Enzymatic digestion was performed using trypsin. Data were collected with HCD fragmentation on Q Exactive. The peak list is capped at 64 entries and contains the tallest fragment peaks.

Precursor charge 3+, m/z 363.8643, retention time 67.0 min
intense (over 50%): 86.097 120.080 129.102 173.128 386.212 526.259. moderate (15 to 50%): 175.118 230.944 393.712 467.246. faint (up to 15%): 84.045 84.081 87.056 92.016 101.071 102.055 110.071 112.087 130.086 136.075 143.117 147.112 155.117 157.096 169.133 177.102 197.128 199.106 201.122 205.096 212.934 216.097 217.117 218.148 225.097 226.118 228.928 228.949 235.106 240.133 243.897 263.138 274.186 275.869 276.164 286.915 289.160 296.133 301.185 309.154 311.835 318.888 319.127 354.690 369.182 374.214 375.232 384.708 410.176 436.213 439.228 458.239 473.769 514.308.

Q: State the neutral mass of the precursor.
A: 1088.571 Da, i.e. (m/z − 1.00728) × 3.

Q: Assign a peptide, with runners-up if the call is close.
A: GVFGSQKPGGR (confident)

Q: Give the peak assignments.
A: 175.118 y(1), 289.160 y(3), 386.212 y(4), 514.308 y(5), 393.712 y(8)²⁺, 467.246 y(9)²⁺, 311.835 y(9)³⁺, 157.096 b(2), 458.239 b(10)²⁺, 369.182 y(4)-NH3, 384.708 y(8)-H2O²⁺, 129.102 a(2), 84.045 Q-NH3 immonium, 84.081 K-NH3 immonium, 101.071 Q immonium, 112.087 R-NH3 immonium, 120.080 F immonium